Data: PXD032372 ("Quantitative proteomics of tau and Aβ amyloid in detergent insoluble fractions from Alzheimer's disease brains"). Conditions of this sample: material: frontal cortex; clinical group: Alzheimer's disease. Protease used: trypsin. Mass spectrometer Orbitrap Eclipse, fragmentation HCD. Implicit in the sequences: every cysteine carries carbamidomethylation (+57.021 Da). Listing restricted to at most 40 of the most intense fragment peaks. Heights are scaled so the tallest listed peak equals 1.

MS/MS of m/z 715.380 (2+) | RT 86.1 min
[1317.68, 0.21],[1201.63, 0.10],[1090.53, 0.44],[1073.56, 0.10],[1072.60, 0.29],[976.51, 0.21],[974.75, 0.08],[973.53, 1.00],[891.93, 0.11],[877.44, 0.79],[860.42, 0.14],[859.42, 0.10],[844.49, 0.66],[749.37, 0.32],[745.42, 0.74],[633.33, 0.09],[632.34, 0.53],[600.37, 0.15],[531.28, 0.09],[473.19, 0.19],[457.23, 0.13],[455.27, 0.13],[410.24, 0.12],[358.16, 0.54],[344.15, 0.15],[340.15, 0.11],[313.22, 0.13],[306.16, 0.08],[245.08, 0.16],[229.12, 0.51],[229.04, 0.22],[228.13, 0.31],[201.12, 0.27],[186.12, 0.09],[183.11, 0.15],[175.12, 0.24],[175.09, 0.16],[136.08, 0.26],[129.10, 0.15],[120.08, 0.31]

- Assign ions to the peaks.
  175.12	y(1)
201.12	a(2)
228.13	int NL
229.12	b(2)
245.08	int DE
340.15	b(3)-H2O
344.15	int DEV
358.16	b(3)
457.23	b(4)
473.19	int DEVE
531.28	y(4)
632.34	y(5)
745.42	y(6)
844.49	y(7)
973.53	y(8)
1072.60	y(9)
1201.63	y(10)

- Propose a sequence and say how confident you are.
    LDEVEVLTENLR, 99%

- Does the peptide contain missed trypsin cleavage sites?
  None present.

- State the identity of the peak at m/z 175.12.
  mz=175.12; ion=y(1); description=the last residue (R), charge 1+